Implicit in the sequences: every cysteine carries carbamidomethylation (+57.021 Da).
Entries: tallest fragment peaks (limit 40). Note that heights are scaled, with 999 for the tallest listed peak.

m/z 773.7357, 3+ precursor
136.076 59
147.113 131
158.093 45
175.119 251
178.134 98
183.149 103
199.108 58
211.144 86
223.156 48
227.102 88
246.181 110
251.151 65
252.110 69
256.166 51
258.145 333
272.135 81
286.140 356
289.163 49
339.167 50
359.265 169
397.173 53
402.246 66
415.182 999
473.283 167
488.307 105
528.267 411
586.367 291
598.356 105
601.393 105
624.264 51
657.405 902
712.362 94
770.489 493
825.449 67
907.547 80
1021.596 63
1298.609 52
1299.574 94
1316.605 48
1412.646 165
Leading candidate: LPESERLPCSENHLALALNR
Confidence: almost certain
Lower-ranked matches: none in contention
PTMs: only the fixed ones | Monoisotopic mass: 2318.1801 Da | Mass error: +2.2 ppm | Intensity explained: 51% | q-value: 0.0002 | Protein's organism: Equus caballus | Observed mass: 2318.185 Da | Stretches of unproven order: L1-P2, E3-R6, P8-E11
Peak assignments: 158.093 y1-NH3, 175.119 y1, 183.149 a2, 199.108 int(PE-CO), 211.144 b2, 223.156 int(HL-CO), 227.102 int(PE), 251.151 int(HL), 252.110 int(NH), 256.166 int(ALA), 272.135 y2-NH3, 289.163 y2, 402.246 y3, 473.283 y4, 586.367 y5, 657.405 y6, 712.362 b6, 770.489 y7, 825.449 b7, 907.547 y8, 1021.596 y9, 1298.609 b11, 1412.646 b12

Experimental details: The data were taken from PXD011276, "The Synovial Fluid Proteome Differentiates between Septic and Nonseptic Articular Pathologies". Source species: Equus caballus. Sample details: material: synovial fluid; health: healthy; collection: post mortem, abattoir; extract: ProteoMiner low-abundance protein enrichment, on-bead tryptic digest. The proteins underwent trypsin digestion. For these measurements the instrument was Q Exactive.